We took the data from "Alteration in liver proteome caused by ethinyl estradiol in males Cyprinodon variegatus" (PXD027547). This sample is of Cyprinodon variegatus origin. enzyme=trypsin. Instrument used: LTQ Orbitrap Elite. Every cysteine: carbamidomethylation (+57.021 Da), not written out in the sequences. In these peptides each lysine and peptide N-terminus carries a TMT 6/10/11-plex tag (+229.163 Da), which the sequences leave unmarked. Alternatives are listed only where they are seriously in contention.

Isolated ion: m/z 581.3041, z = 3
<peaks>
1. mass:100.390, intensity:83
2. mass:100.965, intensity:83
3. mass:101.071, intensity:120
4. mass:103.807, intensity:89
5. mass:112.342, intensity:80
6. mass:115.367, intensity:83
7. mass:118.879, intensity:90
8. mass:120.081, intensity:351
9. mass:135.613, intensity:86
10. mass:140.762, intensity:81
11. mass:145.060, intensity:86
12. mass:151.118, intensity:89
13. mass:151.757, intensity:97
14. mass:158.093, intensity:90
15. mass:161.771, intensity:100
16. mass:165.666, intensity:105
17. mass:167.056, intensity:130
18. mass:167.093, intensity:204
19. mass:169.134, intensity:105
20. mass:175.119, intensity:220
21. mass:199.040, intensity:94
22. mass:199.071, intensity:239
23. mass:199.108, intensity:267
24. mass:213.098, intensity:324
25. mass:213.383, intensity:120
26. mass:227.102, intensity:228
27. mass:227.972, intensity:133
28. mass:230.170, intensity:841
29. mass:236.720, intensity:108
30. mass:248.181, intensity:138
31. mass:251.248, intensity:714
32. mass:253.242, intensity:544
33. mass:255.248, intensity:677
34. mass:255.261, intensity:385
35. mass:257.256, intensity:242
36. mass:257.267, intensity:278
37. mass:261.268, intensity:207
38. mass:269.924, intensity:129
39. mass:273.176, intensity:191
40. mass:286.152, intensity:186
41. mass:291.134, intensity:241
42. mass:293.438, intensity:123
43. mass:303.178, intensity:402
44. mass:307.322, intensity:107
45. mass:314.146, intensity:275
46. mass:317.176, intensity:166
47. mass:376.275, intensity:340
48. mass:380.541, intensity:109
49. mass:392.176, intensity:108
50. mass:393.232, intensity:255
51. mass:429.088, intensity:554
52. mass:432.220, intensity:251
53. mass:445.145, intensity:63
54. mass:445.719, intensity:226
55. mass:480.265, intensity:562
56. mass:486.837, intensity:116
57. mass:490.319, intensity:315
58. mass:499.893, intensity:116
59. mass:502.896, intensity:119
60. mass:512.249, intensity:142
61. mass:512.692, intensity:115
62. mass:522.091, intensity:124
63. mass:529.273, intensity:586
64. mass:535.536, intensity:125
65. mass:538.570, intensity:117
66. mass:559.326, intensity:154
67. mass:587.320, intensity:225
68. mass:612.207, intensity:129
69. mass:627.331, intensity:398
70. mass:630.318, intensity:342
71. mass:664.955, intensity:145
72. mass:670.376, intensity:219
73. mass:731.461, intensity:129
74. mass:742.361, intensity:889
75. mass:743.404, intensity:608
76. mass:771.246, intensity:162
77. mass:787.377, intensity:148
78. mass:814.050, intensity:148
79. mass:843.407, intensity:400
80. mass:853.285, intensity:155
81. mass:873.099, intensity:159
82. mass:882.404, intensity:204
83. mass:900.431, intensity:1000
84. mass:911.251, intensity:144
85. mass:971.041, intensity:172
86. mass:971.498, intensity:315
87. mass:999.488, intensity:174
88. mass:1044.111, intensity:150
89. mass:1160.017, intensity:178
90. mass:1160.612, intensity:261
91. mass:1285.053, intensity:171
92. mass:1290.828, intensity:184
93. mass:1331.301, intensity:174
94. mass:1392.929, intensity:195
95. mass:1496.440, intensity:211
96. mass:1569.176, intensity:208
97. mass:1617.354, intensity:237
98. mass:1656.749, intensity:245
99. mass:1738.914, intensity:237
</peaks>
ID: YSFDTGVLTPEQR - 0.99
Modifications: only the fixed ones
Molecular formula: C75[13C]4H121N18[15N]O25
Intensity explained: 35%
Backbone bonds with an ion: 12 of 12
Organism: Cyprinodon variegatus
Observed mass: 1740.890 Da
Stretches of unproven order: none
Assignments: y1+ +R = 175.119, y2+ +Q = 303.178, y3+ +E = 432.220, y4+ +P = 529.273, y5+ +T = 630.318, y6+ +L = 743.404, b1+ +Y = 393.232, b2+ +S = 480.265, b3+ +F = 627.331, b4+ +D = 742.361, b5+ +T = 843.407, b6+ +G = 900.431, b7+ +V = 999.488, y1-NH3+ = 158.093, y2-NH3+ = 286.152, y4-NH3+ = 512.249, a7+ = 971.498, imm(Q) = 101.071, imm(F) = 120.081, cleaved tag = 230.170